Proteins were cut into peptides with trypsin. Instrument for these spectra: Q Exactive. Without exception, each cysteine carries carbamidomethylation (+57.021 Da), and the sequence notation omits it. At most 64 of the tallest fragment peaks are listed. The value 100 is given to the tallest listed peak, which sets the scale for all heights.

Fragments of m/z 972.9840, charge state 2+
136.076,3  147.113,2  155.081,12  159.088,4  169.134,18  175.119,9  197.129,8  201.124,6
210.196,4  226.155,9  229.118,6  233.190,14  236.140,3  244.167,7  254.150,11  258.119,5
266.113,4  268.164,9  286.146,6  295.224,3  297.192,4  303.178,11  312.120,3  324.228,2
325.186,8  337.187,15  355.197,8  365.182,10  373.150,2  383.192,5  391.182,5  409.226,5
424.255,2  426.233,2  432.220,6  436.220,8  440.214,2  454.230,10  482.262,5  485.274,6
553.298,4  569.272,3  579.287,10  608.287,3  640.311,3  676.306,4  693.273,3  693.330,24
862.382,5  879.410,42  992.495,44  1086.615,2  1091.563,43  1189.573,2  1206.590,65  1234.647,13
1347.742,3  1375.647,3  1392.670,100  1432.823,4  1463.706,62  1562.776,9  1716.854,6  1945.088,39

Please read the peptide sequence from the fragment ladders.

Taking the precursor at m/z 972.9840 with its charge of 2+, we get a neutral mass of 1943.953 Da.

Reading the y ions from the C-terminus, with water plus a proton (19.018) as the start:
y1 175.119: +156.101 = R
y2 303.178: +128.059 = Q
y3 432.220: +129.042 = E
y4 579.287: +147.067 = F
y5 693.330: +114.043 = N
y6 879.410: +186.080 = W
y7 992.495: +113.085 = L/I
y8 1091.563: +99.068 = V
y9 1206.590: +115.027 = D
y10 1392.670: +186.080 = W
y11 1463.706: +71.036 = A
y12 1562.776: +99.070 = V
y14 1716.854: +154.078 = tentatively G + P, order unknown
The gap from the last y ion to the whole peptide (MH+) is 228.11, which corresponds to tentatively D + L/I, or E + V, or M + P, order unknown

Reading from the N-terminal end, the b series starts at a proton (1.007):
b2 229.118: +228.111 = tentatively D + L/I, or E + V, or M + P, order unknown
b4 383.192: +154.074 = tentatively G + P, order unknown
b5 482.262: +99.070 = V
b6 553.298: +71.036 = A

Sequence with mass gaps: {228.111}{154.074}VAWDVLWNFEQR. Each L may be isoleucine.

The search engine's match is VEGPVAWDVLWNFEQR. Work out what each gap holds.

The gap of 228.111 is VE, calculated 228.111.
The gap of 154.074 is GP, calculated 154.074.
The whole peptide comes to 1943.953 Da, against 1943.953 measured.

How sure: 0.99
Interpreted peaks: y1 at 175.119, y2 at 303.178, y3 at 432.220, y4 at 579.287, y5 at 693.330, y6 at 879.410, y7 at 992.495, y8 at 1091.563, y9 at 1206.590, y10 at 1392.670, y11 at 1463.706, y12 at 1562.776, y14 at 1716.854, b2 at 229.118, b4 at 383.192, b5 at 482.262, b6 at 553.298, y5-NH3 at 676.306, y6-NH3 at 862.382, y9-NH3 at 1189.573, y10-NH3 at 1375.647, b4-H2O at 365.182, a2 at 201.124, a4 at 355.197, internal GP at 155.081, internal PV-CO at 169.134, internal PV at 197.129, internal GPV at 254.150, internal PVA at 268.164, internal GPVA at 325.186, internal AWD at 373.150, internal PVAWD at 569.272